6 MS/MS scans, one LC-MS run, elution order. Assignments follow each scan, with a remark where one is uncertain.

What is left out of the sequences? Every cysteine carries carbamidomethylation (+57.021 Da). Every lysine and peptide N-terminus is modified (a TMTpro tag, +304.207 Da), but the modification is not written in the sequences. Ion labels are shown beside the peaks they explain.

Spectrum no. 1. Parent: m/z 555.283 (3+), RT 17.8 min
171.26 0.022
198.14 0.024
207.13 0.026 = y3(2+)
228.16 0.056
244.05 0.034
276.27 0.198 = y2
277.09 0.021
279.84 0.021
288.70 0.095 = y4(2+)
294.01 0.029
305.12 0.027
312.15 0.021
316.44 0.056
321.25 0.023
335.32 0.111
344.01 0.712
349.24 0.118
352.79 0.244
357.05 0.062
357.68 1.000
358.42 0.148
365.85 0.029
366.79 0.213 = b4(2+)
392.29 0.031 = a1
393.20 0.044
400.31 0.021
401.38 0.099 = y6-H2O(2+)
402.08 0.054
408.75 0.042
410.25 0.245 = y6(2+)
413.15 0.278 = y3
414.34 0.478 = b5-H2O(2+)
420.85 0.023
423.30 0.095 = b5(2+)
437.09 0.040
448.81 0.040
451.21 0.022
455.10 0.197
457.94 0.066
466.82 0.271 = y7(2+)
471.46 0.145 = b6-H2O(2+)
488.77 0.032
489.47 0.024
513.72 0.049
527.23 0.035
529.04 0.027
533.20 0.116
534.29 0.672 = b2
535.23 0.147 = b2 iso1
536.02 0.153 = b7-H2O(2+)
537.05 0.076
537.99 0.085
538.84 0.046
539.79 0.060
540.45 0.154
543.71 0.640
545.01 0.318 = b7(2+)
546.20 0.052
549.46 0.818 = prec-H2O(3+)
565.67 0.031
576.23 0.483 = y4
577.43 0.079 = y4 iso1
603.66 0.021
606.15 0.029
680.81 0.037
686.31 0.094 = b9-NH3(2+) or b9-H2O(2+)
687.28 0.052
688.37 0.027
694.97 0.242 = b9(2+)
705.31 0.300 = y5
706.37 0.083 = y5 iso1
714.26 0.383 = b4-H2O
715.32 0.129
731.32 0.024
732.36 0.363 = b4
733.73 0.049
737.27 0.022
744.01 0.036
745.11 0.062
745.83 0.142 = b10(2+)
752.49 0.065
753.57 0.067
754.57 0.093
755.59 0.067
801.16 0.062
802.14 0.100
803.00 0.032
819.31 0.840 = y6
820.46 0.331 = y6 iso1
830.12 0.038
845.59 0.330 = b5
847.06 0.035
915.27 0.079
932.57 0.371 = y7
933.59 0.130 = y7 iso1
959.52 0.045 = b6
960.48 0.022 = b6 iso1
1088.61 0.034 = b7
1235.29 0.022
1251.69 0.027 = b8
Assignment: S(fo)NPTLNEYHTR
Reliability: 0.75
Alternatives: SNPT(fo)LNEYHTR 0.10
The fragments leave the site open.

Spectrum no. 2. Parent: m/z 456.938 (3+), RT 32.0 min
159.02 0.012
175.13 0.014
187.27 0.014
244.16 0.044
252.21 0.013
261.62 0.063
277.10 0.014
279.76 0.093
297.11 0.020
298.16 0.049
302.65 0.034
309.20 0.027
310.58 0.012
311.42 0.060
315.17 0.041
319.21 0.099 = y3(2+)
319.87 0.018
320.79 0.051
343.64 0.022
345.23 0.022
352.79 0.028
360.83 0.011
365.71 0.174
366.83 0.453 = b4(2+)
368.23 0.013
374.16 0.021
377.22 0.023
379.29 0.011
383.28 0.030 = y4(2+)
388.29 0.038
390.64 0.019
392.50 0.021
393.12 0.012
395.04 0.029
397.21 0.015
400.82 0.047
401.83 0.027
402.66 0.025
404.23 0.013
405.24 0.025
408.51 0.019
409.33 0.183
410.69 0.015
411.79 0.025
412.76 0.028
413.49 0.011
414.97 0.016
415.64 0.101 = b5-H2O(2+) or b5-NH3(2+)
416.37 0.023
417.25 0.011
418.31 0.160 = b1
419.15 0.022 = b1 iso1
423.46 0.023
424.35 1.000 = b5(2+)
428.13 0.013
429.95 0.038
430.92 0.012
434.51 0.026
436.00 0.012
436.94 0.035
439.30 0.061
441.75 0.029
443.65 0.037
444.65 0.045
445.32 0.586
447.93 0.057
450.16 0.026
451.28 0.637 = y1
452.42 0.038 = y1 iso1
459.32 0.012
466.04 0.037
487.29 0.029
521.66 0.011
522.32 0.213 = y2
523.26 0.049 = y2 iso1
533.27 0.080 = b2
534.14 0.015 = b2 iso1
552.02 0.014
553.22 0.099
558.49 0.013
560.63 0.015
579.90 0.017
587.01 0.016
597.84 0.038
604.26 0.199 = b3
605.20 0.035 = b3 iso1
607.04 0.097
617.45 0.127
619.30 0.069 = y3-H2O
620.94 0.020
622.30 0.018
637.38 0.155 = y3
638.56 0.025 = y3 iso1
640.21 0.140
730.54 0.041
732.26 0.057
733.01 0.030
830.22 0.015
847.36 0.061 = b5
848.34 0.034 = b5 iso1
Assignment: IS(fo)AQDAK
Reliability: 0.90
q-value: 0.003
Stretches of unproven order: none

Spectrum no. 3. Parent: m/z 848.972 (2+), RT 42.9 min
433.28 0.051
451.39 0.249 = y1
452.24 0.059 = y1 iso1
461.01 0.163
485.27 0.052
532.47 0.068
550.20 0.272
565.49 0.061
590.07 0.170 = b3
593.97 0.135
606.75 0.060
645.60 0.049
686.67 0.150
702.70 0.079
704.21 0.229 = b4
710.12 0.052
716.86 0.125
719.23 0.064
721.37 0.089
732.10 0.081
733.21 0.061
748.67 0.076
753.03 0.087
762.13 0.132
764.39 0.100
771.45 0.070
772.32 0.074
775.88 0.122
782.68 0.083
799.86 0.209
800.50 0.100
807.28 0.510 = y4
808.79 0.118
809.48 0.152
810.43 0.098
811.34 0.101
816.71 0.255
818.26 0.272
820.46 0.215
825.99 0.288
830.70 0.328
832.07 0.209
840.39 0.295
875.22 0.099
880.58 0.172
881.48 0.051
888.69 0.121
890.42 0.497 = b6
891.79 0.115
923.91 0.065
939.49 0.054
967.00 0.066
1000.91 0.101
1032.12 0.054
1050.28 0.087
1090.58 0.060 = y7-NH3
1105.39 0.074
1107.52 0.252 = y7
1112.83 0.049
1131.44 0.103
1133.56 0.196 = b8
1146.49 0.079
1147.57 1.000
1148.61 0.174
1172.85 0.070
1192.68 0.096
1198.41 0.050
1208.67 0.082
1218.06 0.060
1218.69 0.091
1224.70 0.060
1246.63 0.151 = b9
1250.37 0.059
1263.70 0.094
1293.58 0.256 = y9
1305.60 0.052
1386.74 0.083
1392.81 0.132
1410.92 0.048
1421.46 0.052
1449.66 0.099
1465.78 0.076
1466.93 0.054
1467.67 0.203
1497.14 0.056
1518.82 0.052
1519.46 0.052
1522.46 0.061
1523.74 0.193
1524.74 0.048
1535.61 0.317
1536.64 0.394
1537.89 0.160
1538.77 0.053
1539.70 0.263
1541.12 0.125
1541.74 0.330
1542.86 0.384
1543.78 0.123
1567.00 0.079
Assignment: VGENADS(fo)QIK
Reliability: 0.85
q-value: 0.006
Stretches of unproven order: G2-E3, A5-D6, S7-Q8

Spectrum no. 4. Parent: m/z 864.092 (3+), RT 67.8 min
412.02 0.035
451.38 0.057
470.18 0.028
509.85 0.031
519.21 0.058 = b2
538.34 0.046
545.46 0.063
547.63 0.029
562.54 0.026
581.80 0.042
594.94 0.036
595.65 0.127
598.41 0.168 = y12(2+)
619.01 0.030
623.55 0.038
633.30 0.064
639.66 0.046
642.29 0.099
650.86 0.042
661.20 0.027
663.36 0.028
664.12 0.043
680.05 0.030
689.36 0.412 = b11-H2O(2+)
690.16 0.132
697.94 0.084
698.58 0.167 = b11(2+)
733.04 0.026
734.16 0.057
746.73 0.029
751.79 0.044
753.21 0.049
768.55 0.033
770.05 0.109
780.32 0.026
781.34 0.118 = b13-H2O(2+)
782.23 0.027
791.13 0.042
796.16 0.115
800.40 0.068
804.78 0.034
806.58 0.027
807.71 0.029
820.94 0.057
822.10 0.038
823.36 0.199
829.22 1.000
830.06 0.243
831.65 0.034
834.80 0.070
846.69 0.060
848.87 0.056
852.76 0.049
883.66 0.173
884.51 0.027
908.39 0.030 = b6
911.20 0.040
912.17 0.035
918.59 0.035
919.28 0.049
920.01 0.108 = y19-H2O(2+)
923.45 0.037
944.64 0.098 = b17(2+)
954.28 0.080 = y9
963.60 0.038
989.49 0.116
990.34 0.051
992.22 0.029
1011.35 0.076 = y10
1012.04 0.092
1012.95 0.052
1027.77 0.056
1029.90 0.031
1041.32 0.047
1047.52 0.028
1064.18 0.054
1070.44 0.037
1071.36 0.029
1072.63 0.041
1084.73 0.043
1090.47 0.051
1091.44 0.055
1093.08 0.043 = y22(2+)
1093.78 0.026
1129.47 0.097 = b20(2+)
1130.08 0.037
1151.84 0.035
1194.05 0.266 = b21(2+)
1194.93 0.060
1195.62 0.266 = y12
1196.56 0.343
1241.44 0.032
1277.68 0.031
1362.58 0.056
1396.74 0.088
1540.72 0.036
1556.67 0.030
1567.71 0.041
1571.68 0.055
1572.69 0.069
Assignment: TLSQSSESGTLPSGPPGHTMEVS
Reliability: 0.80

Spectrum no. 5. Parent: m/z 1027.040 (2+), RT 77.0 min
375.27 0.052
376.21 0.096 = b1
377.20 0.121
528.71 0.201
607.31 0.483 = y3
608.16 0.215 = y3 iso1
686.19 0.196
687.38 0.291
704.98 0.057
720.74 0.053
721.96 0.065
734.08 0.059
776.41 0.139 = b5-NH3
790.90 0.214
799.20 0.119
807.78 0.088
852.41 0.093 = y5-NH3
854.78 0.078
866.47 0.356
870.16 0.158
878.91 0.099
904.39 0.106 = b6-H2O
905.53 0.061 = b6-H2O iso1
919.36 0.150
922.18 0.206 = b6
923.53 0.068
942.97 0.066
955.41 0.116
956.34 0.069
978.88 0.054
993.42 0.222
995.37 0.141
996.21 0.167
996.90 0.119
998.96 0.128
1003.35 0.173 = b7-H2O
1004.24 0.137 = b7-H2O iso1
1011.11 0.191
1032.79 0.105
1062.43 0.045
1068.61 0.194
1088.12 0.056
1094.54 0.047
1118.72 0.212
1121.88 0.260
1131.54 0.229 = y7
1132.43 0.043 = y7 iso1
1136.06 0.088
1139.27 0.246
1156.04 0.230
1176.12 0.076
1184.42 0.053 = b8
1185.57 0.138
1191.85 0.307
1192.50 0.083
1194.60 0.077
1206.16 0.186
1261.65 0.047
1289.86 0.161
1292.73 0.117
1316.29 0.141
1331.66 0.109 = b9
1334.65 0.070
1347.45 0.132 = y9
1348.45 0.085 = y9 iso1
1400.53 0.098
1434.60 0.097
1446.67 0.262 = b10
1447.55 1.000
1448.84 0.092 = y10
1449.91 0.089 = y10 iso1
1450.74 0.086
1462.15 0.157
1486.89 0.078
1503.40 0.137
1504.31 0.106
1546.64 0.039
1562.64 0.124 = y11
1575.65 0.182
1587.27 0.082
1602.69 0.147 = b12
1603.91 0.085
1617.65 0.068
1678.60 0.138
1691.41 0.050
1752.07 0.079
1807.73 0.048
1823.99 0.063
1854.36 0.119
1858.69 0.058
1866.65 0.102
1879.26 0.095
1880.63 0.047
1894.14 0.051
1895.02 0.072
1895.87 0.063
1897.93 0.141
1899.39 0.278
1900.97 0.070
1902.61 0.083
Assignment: AS(fo)NTSEVYFDGVK
Reliability: 0.65
Alternatives: ASNT(fo)SEVYFDGVK 0.15; ASNTS(fo)EVYFDGVK 0.05
The fragments leave the site open.

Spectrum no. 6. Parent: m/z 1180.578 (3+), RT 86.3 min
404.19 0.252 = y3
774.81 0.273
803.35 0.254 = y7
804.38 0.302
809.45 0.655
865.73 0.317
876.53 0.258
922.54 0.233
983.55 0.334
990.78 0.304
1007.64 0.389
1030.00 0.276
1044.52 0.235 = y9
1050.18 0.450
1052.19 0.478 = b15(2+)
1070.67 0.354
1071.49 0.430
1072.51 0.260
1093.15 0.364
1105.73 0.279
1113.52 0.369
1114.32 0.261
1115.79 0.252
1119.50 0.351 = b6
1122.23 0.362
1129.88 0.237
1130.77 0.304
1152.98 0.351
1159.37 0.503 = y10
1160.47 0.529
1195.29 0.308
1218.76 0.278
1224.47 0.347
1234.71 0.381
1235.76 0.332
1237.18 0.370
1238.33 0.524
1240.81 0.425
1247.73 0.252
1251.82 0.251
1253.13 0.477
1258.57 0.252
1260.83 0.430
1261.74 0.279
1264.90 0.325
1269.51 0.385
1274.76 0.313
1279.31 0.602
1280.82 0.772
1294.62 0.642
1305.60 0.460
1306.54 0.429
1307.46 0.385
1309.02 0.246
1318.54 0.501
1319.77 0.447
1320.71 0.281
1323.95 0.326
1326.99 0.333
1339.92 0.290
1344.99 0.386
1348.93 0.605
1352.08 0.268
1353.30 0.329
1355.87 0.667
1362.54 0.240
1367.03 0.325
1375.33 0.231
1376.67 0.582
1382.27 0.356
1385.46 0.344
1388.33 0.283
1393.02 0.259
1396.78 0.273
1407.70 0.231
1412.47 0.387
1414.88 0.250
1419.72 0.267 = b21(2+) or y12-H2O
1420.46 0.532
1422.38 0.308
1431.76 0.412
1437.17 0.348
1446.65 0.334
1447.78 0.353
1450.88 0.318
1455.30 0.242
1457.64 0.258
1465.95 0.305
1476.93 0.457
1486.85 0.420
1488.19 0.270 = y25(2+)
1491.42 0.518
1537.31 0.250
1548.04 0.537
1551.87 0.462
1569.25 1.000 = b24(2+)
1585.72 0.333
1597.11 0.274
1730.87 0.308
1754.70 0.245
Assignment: IFYYIDSLSYTVDAFDYDLQTGQIS(fo)NR
Reliability: 0.35

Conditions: The material is from Mus musculus. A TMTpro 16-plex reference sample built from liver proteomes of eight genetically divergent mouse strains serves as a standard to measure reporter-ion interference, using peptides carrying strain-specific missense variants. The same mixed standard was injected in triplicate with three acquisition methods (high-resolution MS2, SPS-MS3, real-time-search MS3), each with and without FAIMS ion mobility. Recorded for this sample: material: liver; mixed channels: liver from 8 mouse strains (129S1/SvImJ, A/J, C57BL/6J, CAST/EiJ, NOD/ShiLtJ, NZO/HlLtJ, PWK/PhJ, WSB/EiJ). The peptides come from proteins digested with trypsin. Mass spectrometer Orbitrap Eclipse, fragmentation CID. MS2 resolution: low (0.5 m/z tolerance).